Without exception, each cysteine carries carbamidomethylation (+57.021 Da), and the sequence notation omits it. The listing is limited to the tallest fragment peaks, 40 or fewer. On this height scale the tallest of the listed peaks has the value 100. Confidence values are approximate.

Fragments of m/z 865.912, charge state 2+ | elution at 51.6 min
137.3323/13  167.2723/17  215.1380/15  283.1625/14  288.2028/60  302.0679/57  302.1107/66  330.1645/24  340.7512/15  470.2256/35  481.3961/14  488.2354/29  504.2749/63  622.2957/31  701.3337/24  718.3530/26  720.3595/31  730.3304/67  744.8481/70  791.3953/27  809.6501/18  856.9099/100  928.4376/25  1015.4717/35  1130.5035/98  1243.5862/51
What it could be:
* ELSSAIDSHATDSELR 0.99
Mods: none
Intensity explained: 70%
Bonds covered: 10 of 15
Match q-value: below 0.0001
Precursor neutral mass: 1729.809 Da
Order not shown by the fragments: E1-L2, S4-A5, T11-D12, S13-E14, L15-R16
Peak identities: a2 215.1380 | y2 288.2028 | b3 330.1645 | b5-H2O 470.2256 | b5 488.2354 | y4 504.2749 | y11++ 622.2957 | y13++ 701.3337 | y6 720.3595 | y14++ 744.8481 | y7 791.3953 | parent-H2O++ 856.9099 | y8 928.4376 | y9 1015.4717 | y10 1130.5035 | y11 1243.5862

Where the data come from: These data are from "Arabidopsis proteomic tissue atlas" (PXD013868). The sample material stems from Arabidopsis thaliana. Sample details: strain: Columbia-0; genotype: wild type. The proteins underwent trypsin digestion. Acquisition: HCD on Q Exactive HF.